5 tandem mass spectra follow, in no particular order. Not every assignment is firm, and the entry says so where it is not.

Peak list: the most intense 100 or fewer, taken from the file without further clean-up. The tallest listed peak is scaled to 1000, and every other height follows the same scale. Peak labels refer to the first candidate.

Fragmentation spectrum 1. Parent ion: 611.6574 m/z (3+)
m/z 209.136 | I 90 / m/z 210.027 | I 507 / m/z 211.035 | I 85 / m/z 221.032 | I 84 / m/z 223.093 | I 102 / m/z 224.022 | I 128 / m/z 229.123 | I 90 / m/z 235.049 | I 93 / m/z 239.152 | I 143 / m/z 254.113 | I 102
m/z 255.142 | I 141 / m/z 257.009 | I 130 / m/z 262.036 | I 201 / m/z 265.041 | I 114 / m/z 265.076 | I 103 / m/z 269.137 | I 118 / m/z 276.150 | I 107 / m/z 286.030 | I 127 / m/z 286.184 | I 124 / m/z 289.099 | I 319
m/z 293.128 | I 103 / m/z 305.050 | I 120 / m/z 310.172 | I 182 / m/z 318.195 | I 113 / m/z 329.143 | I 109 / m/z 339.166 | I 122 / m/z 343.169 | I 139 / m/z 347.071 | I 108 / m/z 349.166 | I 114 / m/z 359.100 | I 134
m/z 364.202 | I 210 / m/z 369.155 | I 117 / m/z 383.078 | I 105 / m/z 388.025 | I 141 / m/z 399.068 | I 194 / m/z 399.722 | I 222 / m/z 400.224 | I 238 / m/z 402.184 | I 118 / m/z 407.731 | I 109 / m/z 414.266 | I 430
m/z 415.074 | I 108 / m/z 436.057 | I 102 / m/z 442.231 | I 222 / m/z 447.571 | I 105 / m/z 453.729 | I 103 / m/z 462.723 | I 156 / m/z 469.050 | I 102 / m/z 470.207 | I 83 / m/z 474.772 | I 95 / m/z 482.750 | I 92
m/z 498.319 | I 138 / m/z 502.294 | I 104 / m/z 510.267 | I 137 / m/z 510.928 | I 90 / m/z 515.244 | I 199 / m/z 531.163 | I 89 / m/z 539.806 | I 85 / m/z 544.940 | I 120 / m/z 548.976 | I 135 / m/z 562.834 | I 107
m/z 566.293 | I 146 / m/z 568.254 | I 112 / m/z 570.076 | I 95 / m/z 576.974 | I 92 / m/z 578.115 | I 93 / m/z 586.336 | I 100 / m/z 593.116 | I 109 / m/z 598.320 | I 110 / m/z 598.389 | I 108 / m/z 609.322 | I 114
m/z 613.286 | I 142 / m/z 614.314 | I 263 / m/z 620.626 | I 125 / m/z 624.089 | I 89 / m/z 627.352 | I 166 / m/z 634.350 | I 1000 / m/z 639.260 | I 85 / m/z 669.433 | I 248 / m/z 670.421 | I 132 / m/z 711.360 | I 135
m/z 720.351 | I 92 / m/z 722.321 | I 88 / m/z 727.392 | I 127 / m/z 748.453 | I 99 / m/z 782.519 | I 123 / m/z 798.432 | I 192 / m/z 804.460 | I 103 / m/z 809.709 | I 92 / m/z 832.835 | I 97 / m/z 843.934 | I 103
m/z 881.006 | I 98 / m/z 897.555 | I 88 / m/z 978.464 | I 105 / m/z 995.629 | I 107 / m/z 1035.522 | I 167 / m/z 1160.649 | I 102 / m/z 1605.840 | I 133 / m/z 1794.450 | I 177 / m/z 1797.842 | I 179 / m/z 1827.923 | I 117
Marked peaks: 482.750 y8 2+; 515.244 b5; 614.314 b6; 634.350 y5; 727.392 b7; 798.432 b8; 804.460 y7; 1035.522 y9
Best match: SQADIVIAAC[Carbamidomethyl]GIPQYVK (0.90)

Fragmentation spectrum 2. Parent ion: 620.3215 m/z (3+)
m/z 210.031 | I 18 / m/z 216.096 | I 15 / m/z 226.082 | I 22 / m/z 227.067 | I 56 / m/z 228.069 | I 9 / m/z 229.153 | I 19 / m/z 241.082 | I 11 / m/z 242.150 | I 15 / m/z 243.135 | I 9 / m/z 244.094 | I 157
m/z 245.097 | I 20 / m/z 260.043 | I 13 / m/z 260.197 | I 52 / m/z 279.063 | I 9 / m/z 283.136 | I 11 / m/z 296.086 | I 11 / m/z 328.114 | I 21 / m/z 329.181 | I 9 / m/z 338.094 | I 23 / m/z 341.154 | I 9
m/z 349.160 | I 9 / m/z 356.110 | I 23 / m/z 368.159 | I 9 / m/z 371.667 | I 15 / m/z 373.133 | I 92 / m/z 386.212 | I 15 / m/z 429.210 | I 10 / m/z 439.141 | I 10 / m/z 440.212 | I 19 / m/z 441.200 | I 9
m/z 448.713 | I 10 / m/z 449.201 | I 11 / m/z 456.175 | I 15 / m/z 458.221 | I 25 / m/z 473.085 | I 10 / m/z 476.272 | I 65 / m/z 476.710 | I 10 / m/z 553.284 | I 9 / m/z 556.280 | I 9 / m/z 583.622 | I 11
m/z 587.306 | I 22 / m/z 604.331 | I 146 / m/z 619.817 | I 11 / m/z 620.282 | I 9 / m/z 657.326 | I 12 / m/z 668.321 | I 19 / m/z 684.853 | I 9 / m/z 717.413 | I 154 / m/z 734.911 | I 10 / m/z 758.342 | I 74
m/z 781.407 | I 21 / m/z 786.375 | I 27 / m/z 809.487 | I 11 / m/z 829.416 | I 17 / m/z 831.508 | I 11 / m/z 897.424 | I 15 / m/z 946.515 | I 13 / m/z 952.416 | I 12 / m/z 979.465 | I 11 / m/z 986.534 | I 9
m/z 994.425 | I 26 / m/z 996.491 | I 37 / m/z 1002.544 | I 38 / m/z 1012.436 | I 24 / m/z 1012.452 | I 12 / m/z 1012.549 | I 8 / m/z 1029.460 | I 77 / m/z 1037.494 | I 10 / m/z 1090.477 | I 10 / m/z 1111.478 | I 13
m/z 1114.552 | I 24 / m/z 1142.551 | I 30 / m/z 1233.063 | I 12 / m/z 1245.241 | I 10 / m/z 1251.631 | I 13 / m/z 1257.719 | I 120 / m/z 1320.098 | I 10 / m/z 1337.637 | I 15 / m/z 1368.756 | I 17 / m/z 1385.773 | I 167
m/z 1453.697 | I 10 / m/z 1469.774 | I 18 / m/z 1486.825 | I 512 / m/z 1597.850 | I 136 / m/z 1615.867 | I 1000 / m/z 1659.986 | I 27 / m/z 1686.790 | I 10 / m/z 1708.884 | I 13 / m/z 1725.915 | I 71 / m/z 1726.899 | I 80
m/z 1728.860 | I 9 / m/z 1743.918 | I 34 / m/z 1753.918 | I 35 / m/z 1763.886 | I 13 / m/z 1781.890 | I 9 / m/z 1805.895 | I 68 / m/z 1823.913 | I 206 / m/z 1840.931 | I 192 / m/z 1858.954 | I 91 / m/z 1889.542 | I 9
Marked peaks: 216.096 a2; 226.082 b2-H2O; 227.067 b2-NH3; 228.069 b2-NH3 isotope; 242.150 internal LQ; 243.135 internal EL; 244.094 b2; 245.097 b2 isotope; 260.197 y2; 329.181 internal LQS; 356.110 b3-NH3; 373.133 b3; 386.212 internal TQR; 429.210 b7 2+; 448.713 b8-H2O 2+; 456.175 b4-H2O; 476.272 y4; 587.306 y5-NH3; 604.331 y5; 717.413 y6; 734.911 y13-H2O 2+; 758.342 b6; 1002.544 y9; 1012.436 b9-NH3; 1029.460 b9; 1114.552 a10; 1142.551 b10; 1257.719 y11; 1368.756 y12-NH3; 1385.773 y12; 1453.697 b13-NH3; 1486.825 y13; 1597.850 y14-H2O; 1615.867 y14; 1725.915 y15-H2O; 1743.918 y15; 1858.954 prec
Best match: N[Deamidated]QETQRVGDILQSELK (0.55); or NQ[Deamidated]ETQRVGDILQSELK (0.40)

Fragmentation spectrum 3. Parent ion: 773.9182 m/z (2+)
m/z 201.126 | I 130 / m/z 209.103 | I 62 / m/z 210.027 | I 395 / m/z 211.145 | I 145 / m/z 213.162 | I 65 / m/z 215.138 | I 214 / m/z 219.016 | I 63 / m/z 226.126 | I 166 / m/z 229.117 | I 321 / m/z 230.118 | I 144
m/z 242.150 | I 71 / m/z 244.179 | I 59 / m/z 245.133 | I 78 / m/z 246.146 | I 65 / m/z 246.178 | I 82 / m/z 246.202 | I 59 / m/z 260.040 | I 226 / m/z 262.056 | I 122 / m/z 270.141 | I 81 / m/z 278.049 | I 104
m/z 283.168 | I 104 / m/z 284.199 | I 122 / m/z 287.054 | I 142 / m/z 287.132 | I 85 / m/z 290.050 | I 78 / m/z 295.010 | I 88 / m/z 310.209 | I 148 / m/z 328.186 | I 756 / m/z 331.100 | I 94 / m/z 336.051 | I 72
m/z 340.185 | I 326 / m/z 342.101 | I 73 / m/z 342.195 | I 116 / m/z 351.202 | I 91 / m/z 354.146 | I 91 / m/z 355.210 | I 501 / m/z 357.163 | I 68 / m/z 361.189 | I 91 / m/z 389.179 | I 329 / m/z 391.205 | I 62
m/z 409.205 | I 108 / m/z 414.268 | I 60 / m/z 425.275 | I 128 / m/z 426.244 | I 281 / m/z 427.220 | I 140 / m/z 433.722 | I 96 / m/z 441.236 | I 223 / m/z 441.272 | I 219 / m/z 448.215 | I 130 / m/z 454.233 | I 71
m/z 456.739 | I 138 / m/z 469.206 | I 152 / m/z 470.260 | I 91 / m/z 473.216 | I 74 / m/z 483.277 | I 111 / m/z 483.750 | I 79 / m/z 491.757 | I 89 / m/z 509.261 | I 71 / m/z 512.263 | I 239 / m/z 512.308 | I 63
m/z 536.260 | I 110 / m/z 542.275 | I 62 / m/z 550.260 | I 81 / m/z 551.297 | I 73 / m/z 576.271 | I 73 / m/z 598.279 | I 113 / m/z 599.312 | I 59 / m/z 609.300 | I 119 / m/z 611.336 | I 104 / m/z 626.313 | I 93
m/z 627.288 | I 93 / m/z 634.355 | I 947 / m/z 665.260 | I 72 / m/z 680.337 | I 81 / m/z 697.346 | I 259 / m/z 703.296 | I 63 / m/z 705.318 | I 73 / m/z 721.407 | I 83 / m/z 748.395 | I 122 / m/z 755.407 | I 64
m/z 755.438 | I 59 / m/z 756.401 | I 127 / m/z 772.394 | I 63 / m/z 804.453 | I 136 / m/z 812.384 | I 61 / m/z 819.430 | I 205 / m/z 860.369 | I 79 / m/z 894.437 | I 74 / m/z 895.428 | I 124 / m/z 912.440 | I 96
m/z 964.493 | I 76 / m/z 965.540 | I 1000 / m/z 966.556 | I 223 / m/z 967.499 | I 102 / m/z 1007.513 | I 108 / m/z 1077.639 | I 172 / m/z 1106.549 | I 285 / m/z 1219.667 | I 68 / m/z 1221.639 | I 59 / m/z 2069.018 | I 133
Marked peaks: 201.126 a2; 229.117 b2; 246.178 y2; 284.199 internal VIA; 328.186 b3; 389.179 internal PQY; 441.272 b4; 512.308 b5; 634.355 y5; 804.453 y7; 964.493 y8; 1106.549 y10; 1219.667 y11
Best match: DIVIAAC[Carbamidomethyl]GIPQYVK (0.99)

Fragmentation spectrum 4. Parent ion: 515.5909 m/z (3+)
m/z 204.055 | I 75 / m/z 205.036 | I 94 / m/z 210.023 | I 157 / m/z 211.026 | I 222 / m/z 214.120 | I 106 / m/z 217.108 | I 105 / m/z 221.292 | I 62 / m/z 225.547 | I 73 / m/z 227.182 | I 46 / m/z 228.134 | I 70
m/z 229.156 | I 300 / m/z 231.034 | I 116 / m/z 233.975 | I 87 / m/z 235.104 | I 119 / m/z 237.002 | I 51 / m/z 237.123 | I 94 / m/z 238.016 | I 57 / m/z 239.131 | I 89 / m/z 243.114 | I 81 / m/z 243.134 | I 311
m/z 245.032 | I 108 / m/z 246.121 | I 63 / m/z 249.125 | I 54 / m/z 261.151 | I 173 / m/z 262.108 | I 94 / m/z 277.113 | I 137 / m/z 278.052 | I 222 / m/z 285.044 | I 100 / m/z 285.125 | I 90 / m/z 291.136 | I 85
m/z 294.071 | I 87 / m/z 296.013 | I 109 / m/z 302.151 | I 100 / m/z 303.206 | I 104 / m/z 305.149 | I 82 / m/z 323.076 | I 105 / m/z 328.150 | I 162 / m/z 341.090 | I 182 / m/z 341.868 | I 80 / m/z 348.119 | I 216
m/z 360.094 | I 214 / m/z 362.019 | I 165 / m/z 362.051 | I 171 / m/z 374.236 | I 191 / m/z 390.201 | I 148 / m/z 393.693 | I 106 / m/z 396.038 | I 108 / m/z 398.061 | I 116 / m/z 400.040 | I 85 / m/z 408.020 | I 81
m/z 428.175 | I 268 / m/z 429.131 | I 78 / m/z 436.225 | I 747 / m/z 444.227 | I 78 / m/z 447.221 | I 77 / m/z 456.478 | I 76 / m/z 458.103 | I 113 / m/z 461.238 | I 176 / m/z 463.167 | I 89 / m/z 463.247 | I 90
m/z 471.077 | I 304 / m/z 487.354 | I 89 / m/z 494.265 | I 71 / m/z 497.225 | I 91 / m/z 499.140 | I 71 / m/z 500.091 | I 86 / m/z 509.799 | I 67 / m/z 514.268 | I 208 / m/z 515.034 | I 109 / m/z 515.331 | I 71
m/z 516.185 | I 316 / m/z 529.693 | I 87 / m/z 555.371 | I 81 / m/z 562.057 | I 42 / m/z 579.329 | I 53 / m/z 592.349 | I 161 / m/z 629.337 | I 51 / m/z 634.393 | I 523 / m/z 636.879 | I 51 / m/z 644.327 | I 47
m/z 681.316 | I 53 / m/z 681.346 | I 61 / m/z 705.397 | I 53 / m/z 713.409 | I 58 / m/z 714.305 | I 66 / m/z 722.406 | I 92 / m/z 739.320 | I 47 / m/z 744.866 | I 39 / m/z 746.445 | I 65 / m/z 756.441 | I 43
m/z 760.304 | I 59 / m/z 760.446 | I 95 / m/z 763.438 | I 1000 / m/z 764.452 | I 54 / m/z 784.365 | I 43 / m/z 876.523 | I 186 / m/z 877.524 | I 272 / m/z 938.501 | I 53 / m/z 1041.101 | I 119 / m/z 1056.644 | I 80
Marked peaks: 261.151 y2; 374.236 y3; 428.175 b4; 461.238 y8 2+; 592.349 y5; 739.320 b7
Best match: PSDQVPDVDAFLNK (0.45)

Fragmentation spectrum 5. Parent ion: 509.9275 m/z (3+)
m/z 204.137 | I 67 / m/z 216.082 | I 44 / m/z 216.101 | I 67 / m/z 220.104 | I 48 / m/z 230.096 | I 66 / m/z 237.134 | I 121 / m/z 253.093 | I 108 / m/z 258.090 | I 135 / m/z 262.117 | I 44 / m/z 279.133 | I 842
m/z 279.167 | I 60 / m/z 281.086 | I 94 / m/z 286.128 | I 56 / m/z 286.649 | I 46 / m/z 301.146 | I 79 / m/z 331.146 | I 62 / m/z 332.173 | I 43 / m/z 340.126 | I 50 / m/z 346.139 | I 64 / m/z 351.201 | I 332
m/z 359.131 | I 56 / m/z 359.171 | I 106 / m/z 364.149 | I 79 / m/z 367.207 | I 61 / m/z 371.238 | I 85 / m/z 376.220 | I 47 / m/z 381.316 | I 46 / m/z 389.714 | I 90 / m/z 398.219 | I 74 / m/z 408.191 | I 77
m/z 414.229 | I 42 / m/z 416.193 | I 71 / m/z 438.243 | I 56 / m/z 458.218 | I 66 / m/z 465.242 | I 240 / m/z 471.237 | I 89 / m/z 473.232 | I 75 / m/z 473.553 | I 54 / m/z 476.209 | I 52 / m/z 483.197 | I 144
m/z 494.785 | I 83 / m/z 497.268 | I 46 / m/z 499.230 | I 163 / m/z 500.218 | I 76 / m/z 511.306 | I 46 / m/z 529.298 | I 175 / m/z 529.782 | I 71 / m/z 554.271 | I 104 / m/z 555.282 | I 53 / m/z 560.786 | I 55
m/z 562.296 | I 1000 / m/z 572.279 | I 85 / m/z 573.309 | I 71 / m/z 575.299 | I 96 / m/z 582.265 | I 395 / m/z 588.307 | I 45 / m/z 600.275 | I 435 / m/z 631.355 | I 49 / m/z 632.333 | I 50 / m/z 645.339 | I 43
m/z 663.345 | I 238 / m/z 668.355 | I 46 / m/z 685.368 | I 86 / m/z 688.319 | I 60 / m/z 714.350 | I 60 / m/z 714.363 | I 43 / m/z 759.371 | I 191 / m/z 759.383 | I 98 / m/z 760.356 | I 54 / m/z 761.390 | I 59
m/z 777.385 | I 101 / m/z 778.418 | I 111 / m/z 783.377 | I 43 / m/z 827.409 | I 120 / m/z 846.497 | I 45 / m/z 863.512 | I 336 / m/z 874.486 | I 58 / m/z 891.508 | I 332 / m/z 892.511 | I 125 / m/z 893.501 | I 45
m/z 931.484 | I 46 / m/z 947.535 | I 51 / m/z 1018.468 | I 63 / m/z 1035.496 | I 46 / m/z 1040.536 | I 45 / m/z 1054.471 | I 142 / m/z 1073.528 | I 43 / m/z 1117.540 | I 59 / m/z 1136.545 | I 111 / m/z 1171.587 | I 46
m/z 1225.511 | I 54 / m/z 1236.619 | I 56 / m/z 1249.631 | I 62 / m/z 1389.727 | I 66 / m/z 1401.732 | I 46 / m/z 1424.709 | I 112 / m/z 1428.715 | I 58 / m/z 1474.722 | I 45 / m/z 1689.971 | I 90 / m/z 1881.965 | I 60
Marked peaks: 279.133 y2; 371.238 b4; 389.714 b7 2+; 494.785 b9 2+; 631.355 b6; 761.390 b7-NH3; 778.418 b7; 863.512 a8; 874.486 b8-NH3; 891.508 b8; 892.511 b8 isotope; 1249.631 b11
Best match: KGGKPYFIPC[Carbamidomethyl]TPY (0.99)

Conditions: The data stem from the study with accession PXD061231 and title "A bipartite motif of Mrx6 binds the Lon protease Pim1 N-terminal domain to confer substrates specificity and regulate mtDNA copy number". Taxon: Saccharomyces cerevisiae. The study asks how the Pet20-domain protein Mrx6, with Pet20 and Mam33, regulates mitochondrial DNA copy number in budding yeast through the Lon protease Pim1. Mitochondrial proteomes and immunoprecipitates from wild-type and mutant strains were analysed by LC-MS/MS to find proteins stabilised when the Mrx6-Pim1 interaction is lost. Enzyme used for proteolysis: trypsin. Run on impact II. Where isotope peaks gave a fragment's charge, it was converted to its singly charged m/z.